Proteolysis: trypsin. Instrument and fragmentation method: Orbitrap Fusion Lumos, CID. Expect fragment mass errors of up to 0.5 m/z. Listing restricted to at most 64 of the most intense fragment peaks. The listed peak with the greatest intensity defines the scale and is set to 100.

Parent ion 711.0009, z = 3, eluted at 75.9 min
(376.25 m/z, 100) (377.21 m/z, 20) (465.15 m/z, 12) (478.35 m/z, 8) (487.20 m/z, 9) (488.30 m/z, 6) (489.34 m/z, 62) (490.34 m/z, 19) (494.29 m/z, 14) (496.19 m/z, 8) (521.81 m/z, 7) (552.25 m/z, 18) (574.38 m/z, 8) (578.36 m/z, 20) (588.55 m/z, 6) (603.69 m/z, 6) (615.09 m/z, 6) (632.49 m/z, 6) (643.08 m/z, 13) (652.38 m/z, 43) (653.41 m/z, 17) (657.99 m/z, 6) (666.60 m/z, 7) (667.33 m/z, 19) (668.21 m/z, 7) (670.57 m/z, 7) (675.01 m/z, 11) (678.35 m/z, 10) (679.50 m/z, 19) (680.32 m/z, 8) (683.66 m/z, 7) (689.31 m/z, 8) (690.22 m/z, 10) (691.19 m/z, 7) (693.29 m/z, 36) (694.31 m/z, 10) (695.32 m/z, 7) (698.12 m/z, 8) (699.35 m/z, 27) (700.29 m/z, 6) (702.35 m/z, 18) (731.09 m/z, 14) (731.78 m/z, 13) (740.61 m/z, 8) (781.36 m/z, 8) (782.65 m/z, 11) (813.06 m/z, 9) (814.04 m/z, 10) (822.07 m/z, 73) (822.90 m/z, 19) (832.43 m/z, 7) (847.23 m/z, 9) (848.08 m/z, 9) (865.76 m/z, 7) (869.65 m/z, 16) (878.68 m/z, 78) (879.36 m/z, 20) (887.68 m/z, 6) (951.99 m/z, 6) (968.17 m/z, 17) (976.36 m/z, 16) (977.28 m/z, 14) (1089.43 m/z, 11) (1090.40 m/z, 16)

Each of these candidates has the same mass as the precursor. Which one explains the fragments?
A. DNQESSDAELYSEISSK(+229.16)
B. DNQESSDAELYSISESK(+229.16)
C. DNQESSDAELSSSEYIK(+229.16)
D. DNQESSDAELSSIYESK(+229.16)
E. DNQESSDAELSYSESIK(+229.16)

Option: C; peptide: DNQESSDAELSSSEYIK(+229.16). Count of matched b and y ions: 13 for A, 14 for B, 16 for C, 13 for D and 14 for E.

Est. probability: 99%
Assigned peaks: y1 at 376.25, y1 13C at 377.21, y6^2 at 478.35, b4 at 487.20, y2 at 489.34, y2 13C at 490.34, y7^2 at 521.81, b5 at 574.38, y8^2 at 578.36, b12^2 at 632.49, y9^2 at 643.08, y3 at 652.38, y3 13C at 653.41, y10^2 at 678.35, y4 at 781.36, b15^2 at 822.07, b8 at 847.23, b16^2 at 878.68, y14^2 at 887.68, b9 at 976.36, b10 at 1089.43